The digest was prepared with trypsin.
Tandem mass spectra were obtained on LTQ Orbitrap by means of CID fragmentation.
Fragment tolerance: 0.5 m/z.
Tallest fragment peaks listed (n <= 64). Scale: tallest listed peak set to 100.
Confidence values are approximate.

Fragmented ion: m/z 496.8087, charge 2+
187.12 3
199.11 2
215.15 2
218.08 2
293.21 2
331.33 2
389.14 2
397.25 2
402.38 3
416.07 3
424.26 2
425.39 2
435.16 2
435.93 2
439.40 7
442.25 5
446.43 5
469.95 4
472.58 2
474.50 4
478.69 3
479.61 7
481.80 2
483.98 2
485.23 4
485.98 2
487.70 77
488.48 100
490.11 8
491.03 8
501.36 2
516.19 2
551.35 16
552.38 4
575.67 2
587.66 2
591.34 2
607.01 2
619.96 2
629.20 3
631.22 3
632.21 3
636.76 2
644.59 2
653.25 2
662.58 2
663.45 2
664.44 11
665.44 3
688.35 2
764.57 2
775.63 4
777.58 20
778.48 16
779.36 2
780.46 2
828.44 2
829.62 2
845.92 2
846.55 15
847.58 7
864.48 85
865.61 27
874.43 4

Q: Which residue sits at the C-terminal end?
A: That is lysine (K).

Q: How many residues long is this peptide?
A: Length: 9 residues.

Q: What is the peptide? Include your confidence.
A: KSILGYLAK
Estimated probability: 0.99
Not ruled out: none found

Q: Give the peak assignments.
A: 218.08 = y2, 331.33 = y3, 551.35 = y5, 664.44 = y6, 777.58 = y7, 864.48 = y8, 442.25 = b4, 775.63 = b7, 846.55 = b8, 828.44 = b8-H2O, 487.70 = precursor-H2O++, 552.38 = y5 iso1, 665.44 = y6 iso1, 865.61 = y8 iso1

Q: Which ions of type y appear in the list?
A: y2, y3, y5, y6, y7 and y8.

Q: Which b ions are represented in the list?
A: b4, b7 and b8.

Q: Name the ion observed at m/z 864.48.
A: The signal at m/z 864.48 corresponds to y8, namely the last 8 residues (SILGYLAK), charge 1+.

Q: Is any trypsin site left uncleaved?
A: Yes: after K1 (1 in all).